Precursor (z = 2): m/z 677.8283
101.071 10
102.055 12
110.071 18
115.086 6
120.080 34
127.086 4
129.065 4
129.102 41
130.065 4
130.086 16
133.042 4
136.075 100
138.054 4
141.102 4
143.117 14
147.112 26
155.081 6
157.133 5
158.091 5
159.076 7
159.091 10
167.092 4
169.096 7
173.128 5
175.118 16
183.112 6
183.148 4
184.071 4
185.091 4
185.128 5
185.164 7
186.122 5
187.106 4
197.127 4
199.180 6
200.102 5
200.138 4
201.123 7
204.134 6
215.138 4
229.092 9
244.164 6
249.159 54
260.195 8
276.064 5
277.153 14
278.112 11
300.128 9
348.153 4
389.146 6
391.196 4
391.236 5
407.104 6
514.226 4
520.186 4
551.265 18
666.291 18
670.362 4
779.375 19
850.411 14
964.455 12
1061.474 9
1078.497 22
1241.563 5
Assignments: {"y1": 147.112, "y2": 260.195, "y3": 391.236, "y4": 551.265, "y5": 666.291, "y6": 779.375, "y7": 850.411, "y8": 964.455, "y9": 1078.497, "y10": 1241.563, "b2": 277.153, "b3": 391.196, "y1-H2O": 129.102, "y1-NH3": 130.086, "y9-NH3": 1061.474, "a2": 249.159, "internal AL-CO": 157.133, "internal AL": 185.128, "internal NN": 229.092, "internal DC[Carbamidomethyl]": 276.064, "internal YN": 278.112, "internal NNA": 300.128, "internal LDC[Carbamidomethyl]": 389.146, "internal DC[Carbamidomethyl]M": 407.104, "internal LDC[Carbamidomethyl]M": 520.186, "imm(C(cam))": 133.042, "imm(Y)": 136.075}
Peptide: IYNNALDC[Carbamidomethyl]MIK
Posterior probability: 99%
Not ruled out: none in contention
Mods: carbamidomethylation on C8
Precursor error: -0.0 ppm
Intensity explained: 64%
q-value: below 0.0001

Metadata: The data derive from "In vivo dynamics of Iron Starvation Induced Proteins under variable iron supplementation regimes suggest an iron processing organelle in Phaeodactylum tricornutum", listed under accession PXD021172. Sample source (organism): Phaeodactylum tricornutum. Sample conditions: material: cells. Enzyme: trypsin. The instrument used was Q Exactive Plus.